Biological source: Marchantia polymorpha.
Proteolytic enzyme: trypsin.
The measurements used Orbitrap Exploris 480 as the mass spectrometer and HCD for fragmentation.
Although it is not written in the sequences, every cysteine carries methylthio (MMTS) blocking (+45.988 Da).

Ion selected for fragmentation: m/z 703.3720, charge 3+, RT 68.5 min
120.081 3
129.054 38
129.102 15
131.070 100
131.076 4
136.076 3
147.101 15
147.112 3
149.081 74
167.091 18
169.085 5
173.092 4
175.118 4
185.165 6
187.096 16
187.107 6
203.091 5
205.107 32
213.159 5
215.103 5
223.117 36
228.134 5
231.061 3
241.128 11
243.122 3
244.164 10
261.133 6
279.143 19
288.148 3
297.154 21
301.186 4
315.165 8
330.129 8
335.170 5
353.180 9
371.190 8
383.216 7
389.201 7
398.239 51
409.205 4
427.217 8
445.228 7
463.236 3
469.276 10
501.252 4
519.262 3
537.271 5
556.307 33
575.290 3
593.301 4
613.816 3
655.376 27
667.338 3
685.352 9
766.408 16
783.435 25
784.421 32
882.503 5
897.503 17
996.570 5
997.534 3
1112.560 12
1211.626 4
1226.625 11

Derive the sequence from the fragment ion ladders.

The precursor at m/z 703.3720, charge 3+, has a neutral mass of 2107.094 Da.

y series (read from the C-terminus; start 19.018, water plus a proton):
y1 147.112: +128.094 = K
y2 244.164: +97.052 = P
y3 301.186: +57.022 = G
y4 398.239: +97.053 = P
y5 469.276: +71.037 = A
y7 655.376: +186.100 = perhaps S + V (order unknown)
y8 783.435: +128.059 = Q
y9 882.503: +99.068 = V
y10 997.534: +115.031 = D
y11 1112.560: +115.026 = D
y12 1211.626: +99.066 = V
Gap from the last y ion to MH+: 896.48 = an unassigned stretch

Starting from a proton (1.007), the b series reads from the N-terminus:
b ion 556.307: +555.300 = an unassigned stretch
b ion 685.352: +129.045 = E
b ion 784.421: +99.069 = V
b ion 897.503: +113.082 = L/I
b ion 996.570: +99.067 = V
b ion 1226.625: +230.055 = maybe D + D

These singly charged ions give only part of the sequence: [555.300]EVLVDDVQ[186.100]APGPK. Each L may be isoleucine.

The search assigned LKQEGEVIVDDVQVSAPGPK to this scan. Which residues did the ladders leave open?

The gap of 555.300 is LKQEG, calculated 555.302.
The gap of 186.100 is VS, calculated 186.100.
The peptide's calculated mass is 2107.116 Da.

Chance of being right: 0.90
Identified fragments: {"y(1)": 147.112, "y(2)": 244.164, "y(3)": 301.186, "y(4)": 398.239, "y(5)": 469.276, "y(7)": 655.376, "y(8)": 783.435, "y(9)": 882.503, "y(10)": 997.534, "y(11)": 1112.560, "y(12)": 1211.626, "b(5)": 556.307, "b(6)": 685.352, "b(7)": 784.421, "b(8)": 897.503, "b(9)": 996.570, "b(11)": 1226.625, "b(11)^2+": 613.816, "y(1)-H2O": 129.102, "y(8)-H2O^2+": 383.216, "b(6)-H2O": 667.338, "b(7)-H2O": 766.408, "int QVS-H2O": 297.154, "int QVS": 315.165, "int VDD": 330.129}